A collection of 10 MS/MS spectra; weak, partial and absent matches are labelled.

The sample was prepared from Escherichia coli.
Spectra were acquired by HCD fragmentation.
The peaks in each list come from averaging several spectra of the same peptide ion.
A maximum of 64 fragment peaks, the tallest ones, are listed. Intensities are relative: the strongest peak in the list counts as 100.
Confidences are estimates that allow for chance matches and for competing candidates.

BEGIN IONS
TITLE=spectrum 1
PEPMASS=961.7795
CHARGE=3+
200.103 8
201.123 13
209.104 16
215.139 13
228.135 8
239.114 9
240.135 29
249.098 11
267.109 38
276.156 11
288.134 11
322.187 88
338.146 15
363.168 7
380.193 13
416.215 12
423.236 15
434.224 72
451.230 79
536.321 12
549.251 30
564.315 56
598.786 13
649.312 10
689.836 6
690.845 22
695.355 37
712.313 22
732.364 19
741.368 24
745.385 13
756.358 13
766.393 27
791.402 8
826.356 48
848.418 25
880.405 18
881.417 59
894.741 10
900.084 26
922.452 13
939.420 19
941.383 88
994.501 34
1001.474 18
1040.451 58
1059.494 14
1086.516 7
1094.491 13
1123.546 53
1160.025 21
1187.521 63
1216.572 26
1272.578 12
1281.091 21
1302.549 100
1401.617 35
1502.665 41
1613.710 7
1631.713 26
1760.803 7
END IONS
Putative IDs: {"IAHELMADLEKETVDFVDN[Deamidated]YDGTEK": "99%"}
Modified residues: deamidation on N19
Matched intensity: 51%
Annotation: 322.187 (b3), 451.230 (b4), 434.224 (y4), 881.417 (b8), 564.315 (b5), 1123.546 (b10), 267.109 (HE internal), 695.355 (b6), 994.501 (b9), 549.251 (y5), 766.393 (b7), 848.418 (b15++), 741.368 (b13++), 690.845 (b12++), 712.313 (y6), 732.364 (b13-H2O++), 209.104 (y4-NH3++), 338.146 (AHE internal), 423.236 (a4), 201.123 (TV internal), 380.193 (HEL internal), 416.215 (y4-H2O), 1272.578 (y22-H2O++), 536.321 (a5), 276.156 (y2), 249.098 (HE-H2O internal), 239.114 (HE-CO internal), 1086.516 (b19++)

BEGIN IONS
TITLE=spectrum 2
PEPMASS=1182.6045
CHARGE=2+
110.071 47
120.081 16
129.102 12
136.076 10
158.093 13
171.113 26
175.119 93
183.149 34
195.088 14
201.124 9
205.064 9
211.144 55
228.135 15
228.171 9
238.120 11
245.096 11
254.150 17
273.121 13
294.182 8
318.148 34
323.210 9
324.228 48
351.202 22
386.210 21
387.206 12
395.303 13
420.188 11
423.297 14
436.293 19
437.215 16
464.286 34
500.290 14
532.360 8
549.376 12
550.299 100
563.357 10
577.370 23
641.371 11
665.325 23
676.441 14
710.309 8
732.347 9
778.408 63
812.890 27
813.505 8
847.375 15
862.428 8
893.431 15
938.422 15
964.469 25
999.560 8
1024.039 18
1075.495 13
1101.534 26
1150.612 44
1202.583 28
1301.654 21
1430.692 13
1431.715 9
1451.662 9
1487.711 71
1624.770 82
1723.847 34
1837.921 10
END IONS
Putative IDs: {"IGM[Oxidation]PLLVHGEVTHADIDIFDR": "99%"}
Modified residues: oxidation on M3
Matched intensity: 82%
Annotation: 550.299 (y4), 175.119 (y1), 1624.770 (y14), 1487.711 (y13), 778.408 (y6), 211.144 (PL internal), 324.228 (PLL internal), 110.071 (imm H), 1150.612 (precursor-CH4SO++), 464.286 (b5-CH4SO), 318.148 (b3), 183.149 (PL-CO internal), 1723.847 (y15), 1202.583 (y10), 812.890 (y14++), 171.113 (b2), 1101.534 (y9), 964.469 (y8), 577.370 (b6-CH4SO), 665.325 (y5), 351.202 (b4-CH4SO), 1301.654 (y11), 1024.039 (y18++), 254.150 (b3-CH4SO), 437.215 (y3), 120.081 (imm F), 893.431 (y7), 195.088 (HG internal), 676.441 (b7-CH4SO), 423.297 (PLLV internal), 1430.692 (y12), 158.093 (y1-NH3), 273.121 (y2-NH3), 641.371 (b6), 245.096 (M[Oxidation]P internal), 420.188 (y3-NH3), 205.064 (GM[Oxidation] internal), 1431.715 (y12 iso1), 201.124 (VT internal), 862.428 (y15++), 999.560 (b10-CH4SO), 813.505 (b8-CH4SO)

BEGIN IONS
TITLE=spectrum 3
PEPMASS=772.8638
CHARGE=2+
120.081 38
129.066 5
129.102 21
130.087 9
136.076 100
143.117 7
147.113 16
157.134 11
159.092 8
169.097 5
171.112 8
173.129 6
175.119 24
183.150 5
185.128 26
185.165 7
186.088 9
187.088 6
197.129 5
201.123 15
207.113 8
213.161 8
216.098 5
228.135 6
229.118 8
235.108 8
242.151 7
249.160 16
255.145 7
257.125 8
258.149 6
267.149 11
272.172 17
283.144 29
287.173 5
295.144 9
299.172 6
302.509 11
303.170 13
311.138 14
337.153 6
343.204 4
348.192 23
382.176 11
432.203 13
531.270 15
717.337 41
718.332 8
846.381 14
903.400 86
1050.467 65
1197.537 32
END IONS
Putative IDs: {"IAYFFGEGEVC[Carbamidomethyl]PR": "99%"}
Modified residues: carbamidomethylation on C11
Matched intensity: 74%
Annotation: 136.076 (imm Y), 903.400 (y8), 1050.467 (y9), 717.337 (y6), 120.081 (imm F), 1197.537 (y10), 283.144 (YF-CO internal), 185.128 (b2), 175.119 (y1), 348.192 (b3), 272.172 (y2), 531.270 (y4), 201.123 (EV-CO internal), 311.138 (YF internal), 846.381 (y7), 432.203 (y3), 157.134 (a2), 267.149 (FF-CO internal), 382.176 (AYF internal), 295.144 (FF internal), 718.332 (y6 iso1), 235.108 (AY internal), 229.118 (EV internal), 207.113 (AY-CO internal), 255.145 (y2-NH3)

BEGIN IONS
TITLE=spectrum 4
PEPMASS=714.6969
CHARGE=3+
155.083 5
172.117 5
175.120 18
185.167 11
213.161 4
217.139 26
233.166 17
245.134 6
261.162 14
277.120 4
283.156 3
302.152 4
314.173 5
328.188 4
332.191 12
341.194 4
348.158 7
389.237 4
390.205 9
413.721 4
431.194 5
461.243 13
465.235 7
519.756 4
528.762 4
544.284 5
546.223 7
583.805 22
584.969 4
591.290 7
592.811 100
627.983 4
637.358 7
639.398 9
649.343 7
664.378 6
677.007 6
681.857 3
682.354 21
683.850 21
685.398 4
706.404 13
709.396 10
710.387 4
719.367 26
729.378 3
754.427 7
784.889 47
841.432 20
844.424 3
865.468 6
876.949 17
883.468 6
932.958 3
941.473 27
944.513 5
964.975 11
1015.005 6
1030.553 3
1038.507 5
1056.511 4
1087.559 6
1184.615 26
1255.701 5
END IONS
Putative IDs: {"IFEAIMAGKPEEAREASHR": "99%"}
Modified residues: none
Matched intensity: 40%
Annotation: 784.889 (y14++), 941.473 (y17++), 719.367 (y13++), 683.850 (y12++), 841.432 (y15++), 175.120 (y1), 876.949 (y16++), 233.166 (a2), 261.162 (b2), 461.243 (b4), 390.205 (b3), 591.290 (y10++), 348.158 (FEA internal), 677.007 (y18+++), 1015.005 (y18++), 314.173 (EAI internal), 413.721 (y7++), 627.983 (y17+++), 584.969 (y16+++), 932.958 (y17-NH3++)

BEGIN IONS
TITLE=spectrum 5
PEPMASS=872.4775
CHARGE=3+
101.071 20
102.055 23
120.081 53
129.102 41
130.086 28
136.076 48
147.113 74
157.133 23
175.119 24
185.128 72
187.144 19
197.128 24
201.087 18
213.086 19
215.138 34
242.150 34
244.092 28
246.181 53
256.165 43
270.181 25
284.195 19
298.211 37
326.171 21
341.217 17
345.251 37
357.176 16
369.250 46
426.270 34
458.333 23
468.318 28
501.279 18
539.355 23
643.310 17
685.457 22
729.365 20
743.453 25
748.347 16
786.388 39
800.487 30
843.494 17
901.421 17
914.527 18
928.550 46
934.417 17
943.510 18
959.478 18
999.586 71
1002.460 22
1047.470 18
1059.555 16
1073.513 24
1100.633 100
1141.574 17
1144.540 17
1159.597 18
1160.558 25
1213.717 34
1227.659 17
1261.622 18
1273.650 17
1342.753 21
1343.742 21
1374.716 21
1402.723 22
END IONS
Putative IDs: {"IAIAVAGFAESELEITAQDN[Deamidated]LLVVK": "55%", "IAIAVAGFAESELEITAQ[Deamidated]DNLLVVK": "45%"}
Annotation (first sequence): 147.113 (y1), 185.128 (b2), 246.181 (y2), 120.081 (imm F), 369.250 (b4), 256.165 (AIA internal), 129.102 (y1-H2O), 298.211 (b3), 345.251 (y3), 242.150 (AVA internal), 130.086 (y1-NH3), 468.318 (b5), 157.133 (a2), 102.055 (imm E), 539.355 (b6), 458.333 (y4), 1343.742 (y12), 101.071 (imm Q), 284.195 (IAV internal), 1159.597 (b12)

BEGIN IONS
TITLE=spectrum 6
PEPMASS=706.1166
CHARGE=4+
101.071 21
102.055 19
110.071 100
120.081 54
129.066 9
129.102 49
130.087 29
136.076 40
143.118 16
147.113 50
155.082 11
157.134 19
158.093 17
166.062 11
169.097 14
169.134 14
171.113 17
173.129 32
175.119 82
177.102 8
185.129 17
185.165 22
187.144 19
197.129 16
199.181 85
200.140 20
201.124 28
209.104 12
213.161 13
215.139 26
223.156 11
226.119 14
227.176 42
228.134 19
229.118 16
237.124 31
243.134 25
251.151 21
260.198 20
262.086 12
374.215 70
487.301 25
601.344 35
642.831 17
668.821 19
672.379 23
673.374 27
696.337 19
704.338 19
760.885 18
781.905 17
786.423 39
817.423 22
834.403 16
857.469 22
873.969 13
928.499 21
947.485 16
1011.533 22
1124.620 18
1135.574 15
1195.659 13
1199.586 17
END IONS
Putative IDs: {"ILLQRPDIM[Oxidation]EAEHALM[Oxidation]AANANIGAAR": "90%"}
Modified residues: oxidation on M9 and oxidation on M16
Matched intensity: 45%
Annotation: 110.071 (imm H), 199.181 (a2), 175.119 (y1), 374.215 (y4), 227.176 (b2), 786.423 (y8), 601.344 (y6), 487.301 (y5), 672.379 (y7), 1011.533 (y11-CH4SO), 857.469 (y9), 817.423 (b14++), 101.071 (imm Q), 928.499 (y10), 102.055 (imm E), 1124.620 (y12-CH4SO), 158.093 (y1-NH3), 781.905 (b13++), 947.485 (b16++), 873.969 (b15++), 1195.659 (y13-CH4SO)

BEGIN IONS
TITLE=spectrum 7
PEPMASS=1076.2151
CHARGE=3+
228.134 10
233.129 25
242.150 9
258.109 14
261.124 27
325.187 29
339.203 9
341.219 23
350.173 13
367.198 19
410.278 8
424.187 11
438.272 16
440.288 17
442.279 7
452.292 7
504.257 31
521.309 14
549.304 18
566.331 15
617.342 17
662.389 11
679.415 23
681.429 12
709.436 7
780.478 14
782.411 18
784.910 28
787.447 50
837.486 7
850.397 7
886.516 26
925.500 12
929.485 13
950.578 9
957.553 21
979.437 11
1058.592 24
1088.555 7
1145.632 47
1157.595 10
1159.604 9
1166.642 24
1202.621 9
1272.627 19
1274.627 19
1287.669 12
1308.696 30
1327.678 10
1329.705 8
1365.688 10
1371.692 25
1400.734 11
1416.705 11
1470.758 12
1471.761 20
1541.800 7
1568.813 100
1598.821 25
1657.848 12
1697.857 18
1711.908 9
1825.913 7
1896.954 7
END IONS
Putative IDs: {"IGAPLNITGLTDYAQ[Deamidated]EPYYSTAVGLLHYGK": "95%"}
Modified residues: deamidation on Q15
Matched intensity: 67%
Annotation: 1568.813 (y14), 787.447 (y7), 1145.632 (y11), 504.257 (y4), 1308.696 (y12), 325.187 (PLN internal), 784.910 (y14++), 261.124 (PY internal), 886.516 (y8), 233.129 (PY-CO internal), 1058.592 (y10), 1166.642 (b12), 341.219 (LNI internal), 679.415 (b7), 957.553 (y9), 1471.761 (y13), 367.198 (y3), 1274.627 (y23++), 549.304 (b6-NH3), 1697.857 (y15), 617.342 (y5), 438.272 (PLNI internal), 566.331 (b6), 350.173 (y3-NH3), 424.187 (PYY internal), 662.389 (b7-NH3), 1400.734 (b14), 228.134 (LN internal), 339.203 (b4), 242.150 (b3), 1329.705 (b13), 452.292 (b5), 837.486 (b9)

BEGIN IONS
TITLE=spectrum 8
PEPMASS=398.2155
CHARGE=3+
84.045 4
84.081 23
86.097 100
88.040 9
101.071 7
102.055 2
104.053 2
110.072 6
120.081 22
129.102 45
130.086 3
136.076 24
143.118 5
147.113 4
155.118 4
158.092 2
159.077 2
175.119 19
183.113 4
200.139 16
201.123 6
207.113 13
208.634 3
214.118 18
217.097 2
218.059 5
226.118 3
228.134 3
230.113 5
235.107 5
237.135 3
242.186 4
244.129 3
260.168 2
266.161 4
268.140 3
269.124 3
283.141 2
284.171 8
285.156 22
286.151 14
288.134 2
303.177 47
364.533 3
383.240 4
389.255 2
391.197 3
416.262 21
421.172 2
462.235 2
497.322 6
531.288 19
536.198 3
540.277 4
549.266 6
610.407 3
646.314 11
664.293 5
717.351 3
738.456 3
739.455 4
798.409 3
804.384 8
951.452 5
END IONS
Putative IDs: {"IKFSADDIQR": "99%"}
Modified residues: none
Matched intensity: 59%
Annotation: 86.097 (imm L/I), 303.177 (y2), 84.081 (imm K-NH3), 120.081 (imm F), 416.262 (y3), 531.288 (y4), 175.119 (y1), 286.151 (y2-NH3), 207.113 (FS-CO internal), 646.314 (y5), 88.040 (imm D), 804.384 (y7), 101.071 (imm Q), 235.107 (FS internal), 951.452 (y8), 540.277 (y9++), 242.186 (b2), 84.045 (imm Q-NH3), 717.351 (y6), 208.634 (y3++), 159.077 (SA internal), 421.172 (FSAD internal), 389.255 (b3), 217.097 (FS-H2O internal), 158.092 (y1-NH3)

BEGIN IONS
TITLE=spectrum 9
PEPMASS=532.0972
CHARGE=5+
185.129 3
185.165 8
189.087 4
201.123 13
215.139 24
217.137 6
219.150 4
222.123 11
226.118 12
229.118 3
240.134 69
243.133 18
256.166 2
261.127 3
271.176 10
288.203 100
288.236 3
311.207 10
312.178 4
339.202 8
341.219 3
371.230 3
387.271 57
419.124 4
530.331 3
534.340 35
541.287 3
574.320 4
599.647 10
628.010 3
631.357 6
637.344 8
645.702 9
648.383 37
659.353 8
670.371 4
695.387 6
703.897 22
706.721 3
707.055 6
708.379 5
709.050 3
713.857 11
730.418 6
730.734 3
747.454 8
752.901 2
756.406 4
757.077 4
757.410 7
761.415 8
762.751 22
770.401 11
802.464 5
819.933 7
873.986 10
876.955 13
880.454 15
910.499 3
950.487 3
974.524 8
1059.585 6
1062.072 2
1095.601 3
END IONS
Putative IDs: {"IEKPAGISNPKDFRNEIVNFVLR": "99%"}
Modified residues: none
Matched intensity: 64%
Annotation: 288.203 (y2), 387.271 (y3), 648.383 (y5), 534.340 (y4), 215.139 (a2), 703.897 (y11++), 762.751 (y20+++), 243.133 (b2), 201.123 (IS internal), 226.118 (PAG internal), 873.986 (y14++), 599.647 (b16+++), 271.176 (y2-NH3), 339.202 (PAGI internal), 747.454 (y6), 761.415 (y12++), 974.524 (y16++), 637.344 (b17+++), 757.410 (b20+++), 707.055 (y18+++ iso1), 1059.585 (y18++), 695.387 (y11-NH3++), 631.357 (y5-NH3), 708.379 (b19+++), 670.371 (b18+++), 371.230 (b3), 706.721 (y18+++), 910.499 (b9), 1062.072 (b19++), 752.901 (y12-NH3++)

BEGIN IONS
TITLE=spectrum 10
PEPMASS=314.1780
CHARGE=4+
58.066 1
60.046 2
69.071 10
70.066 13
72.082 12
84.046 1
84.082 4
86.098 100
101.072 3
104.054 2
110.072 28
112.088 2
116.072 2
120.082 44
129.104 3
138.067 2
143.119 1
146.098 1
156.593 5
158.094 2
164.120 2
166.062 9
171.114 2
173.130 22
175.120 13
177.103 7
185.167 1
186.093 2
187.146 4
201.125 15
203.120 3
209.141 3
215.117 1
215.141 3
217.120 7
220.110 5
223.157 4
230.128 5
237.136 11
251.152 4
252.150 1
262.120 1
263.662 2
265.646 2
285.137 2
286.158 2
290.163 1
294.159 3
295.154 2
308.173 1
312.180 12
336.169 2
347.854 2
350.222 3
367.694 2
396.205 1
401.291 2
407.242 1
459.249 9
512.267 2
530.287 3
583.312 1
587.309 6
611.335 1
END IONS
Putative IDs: {"IVHLGFGAFHR": "99%"}
Modified residues: none
Matched intensity: 68%
Annotation: 86.098 (imm L/I), 120.082 (imm F), 110.072 (imm H), 175.120 (y1), 312.180 (y2), 72.082 (imm V), 237.136 (VH internal), 459.249 (y3), 587.309 (y5), 230.128 (y3++), 156.593 (y2++), 251.152 (HL internal), 223.157 (HL-CO internal), 350.222 (b3), 209.141 (VH-CO internal), 530.287 (y4), 294.159 (y5++), 158.094 (y1-NH3), 347.854 (y9+++), 265.646 (y4++), 295.154 (y2-NH3), 285.137 (FH internal), 112.088 (imm R-NH3), 367.694 (y6++), 171.114 (LG internal), 407.242 (VHLG internal), 308.173 (HLG internal), 396.205 (y7++), 143.119 (LG-CO internal), 185.167 (a2), 262.120 (GFG internal)